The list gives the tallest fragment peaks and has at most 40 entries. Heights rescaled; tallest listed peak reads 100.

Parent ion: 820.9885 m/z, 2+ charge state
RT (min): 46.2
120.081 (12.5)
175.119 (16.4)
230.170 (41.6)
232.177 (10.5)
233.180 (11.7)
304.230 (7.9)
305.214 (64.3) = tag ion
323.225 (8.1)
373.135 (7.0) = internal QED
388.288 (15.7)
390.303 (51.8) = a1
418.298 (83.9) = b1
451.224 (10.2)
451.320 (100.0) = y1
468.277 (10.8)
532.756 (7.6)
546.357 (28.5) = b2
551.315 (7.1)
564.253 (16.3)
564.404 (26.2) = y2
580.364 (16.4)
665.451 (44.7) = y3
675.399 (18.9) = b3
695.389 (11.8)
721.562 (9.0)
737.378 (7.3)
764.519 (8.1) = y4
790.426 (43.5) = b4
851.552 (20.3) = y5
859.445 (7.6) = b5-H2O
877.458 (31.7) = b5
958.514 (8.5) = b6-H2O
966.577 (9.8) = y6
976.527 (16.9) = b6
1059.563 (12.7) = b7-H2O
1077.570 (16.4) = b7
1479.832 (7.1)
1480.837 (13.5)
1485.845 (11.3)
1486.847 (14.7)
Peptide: [+304.2071]-IQEDSVTLK[+304.2071], confident, 99%
Formula: C60[13C]14H127N13[15N]4O23; Calculated monoisotopic mass: 1639.9642 Da; Stretches of unproven order: none

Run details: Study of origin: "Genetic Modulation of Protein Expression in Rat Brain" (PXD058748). Sample: Rattus norvegicus. Conditions of this sample: material: whole brain. Protease for the digest: trypsin. Instrument used: Orbitrap Fusion. Fragmentation used: HCD.